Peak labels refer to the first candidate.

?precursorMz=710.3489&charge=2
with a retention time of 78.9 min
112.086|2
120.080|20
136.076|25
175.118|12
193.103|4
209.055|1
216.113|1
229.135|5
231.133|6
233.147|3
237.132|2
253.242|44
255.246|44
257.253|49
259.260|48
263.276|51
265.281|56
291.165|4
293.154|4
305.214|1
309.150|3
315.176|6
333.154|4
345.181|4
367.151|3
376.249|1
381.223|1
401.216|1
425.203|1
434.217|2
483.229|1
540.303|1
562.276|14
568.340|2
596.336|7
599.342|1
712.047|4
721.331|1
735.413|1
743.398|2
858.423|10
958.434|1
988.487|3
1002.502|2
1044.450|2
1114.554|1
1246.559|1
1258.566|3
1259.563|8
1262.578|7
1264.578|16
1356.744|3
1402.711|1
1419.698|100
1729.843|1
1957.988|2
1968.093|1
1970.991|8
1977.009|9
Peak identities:
- y1+, 175.118
- y3+, 434.217
- y4+, 562.276
- y8+, 1044.450
- b1+, 376.249
- b3+, 596.336
- b4+, 743.398
- b5+, 858.423
- b7+, 1114.554
- a3+, 568.340
- precursor+, 1419.698
- immonium R-NH3, 112.086
- immonium F, 120.080
- immonium Y, 136.076
- intact tag, 305.214
Candidate peptides:
1. [+304.2071]-AGYFDQQMR: leaning
Precursor neutral mass: 1418.683 Da

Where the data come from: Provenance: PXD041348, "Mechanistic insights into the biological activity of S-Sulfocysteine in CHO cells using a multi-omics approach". Organism: Cricetulus griseus. The sample: run type: fraction series; strain: CHO-K1 GS; material: cells; extract: tryptic peptides, high pH reversed-phase fraction; fraction: fraction 2. Protein cleavage by trypsin. Spectrometer: timsTOF Pro.